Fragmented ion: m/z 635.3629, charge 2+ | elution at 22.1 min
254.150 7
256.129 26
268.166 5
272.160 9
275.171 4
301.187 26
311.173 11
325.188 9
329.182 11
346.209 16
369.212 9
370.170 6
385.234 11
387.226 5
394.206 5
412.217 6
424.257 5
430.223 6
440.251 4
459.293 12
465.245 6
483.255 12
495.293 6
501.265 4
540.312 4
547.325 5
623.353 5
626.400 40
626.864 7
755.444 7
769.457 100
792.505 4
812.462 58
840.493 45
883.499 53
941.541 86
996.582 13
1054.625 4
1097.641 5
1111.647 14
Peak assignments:
mz,ion
254.150,internal GLT-H2O
272.160,internal GLT
275.171,y2
301.187,a4
311.173,b4-H2O
329.182,b4
346.209,y3
385.234,y7^2+
412.217,b5-H2O
424.257,internal PNVL
459.293,y4
483.255,b6-H2O
495.293,internal PNVLA
501.265,b6
547.325,y11-H2O^2+
623.353,internal PNVLAQ
769.457,y7
840.493,y8
941.541,y9
1054.625,y10
1111.647,y11
Interpretation: SAGLTAPNVLAQK
Match confidence: firm, 99%
Modifications: none | Molecular formula: C55H96N16O18 | Monoisotopic mass: 1268.7089 Da | Intensity explained: 59% | Protein match: Polyketide synthase type I (MXAN_4529, Q1D3S6) | Protein positions: 307-319 | Protein's organism: Myxococcus xanthus

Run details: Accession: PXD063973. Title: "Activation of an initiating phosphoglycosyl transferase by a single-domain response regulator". The sample analysed here came from Myxococcus xanthus DK 1622. Recorded for this sample: strain: DK1622 background; material: cells. The protease used was trypsin. The measurements used Orbitrap Exploris 480 as the mass spectrometer and HCD for fragmentation.